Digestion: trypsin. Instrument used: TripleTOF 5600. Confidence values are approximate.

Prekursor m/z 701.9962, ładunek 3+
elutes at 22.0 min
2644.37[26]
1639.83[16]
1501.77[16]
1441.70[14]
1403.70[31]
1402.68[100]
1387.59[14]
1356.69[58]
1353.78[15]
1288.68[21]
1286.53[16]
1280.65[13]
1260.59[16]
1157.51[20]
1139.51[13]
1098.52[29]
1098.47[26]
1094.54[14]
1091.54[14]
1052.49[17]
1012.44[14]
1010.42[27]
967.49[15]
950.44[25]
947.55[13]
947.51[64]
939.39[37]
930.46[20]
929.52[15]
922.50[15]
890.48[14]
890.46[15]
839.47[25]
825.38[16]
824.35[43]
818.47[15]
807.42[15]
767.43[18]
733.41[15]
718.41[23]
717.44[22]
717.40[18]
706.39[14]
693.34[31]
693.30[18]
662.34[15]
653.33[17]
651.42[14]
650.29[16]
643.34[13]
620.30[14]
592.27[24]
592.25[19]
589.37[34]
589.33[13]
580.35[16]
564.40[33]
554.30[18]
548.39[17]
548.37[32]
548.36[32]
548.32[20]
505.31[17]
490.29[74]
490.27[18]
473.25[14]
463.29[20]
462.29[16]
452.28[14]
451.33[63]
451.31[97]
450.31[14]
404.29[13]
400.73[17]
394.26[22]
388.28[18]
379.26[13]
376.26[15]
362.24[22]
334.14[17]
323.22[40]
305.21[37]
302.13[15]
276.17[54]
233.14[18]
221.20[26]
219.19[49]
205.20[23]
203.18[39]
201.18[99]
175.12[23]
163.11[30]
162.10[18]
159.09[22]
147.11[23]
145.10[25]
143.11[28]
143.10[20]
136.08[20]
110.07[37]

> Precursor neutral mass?
The expression (m/z − 1.00728) × 3 evaluates to 2102.967 Da.

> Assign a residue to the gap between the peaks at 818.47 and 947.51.
The residue mass of glutamate (E) is 129.04, which matches the gap of 129.04.

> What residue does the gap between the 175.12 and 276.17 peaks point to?
The step is 101.05; threonine (T) has residue mass 101.05 and matches it.

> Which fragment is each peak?
175.12: y1, 276.17: y2, 362.24: b1, 462.29: a2, 490.29: b2, 592.27: y5, 693.30: y6, 818.47: b5, 824.35: y7, 939.39: y8, 947.51: b6, 1010.42: y9, 1280.65: b9, 1286.53: y11, 1387.59: y12

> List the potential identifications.
(itraq8)-GQVQTEFADMTSNDTR
Conf.: 99%

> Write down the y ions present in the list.
y1, y2, y5, y6, y7, y8, y9, y11 and y12.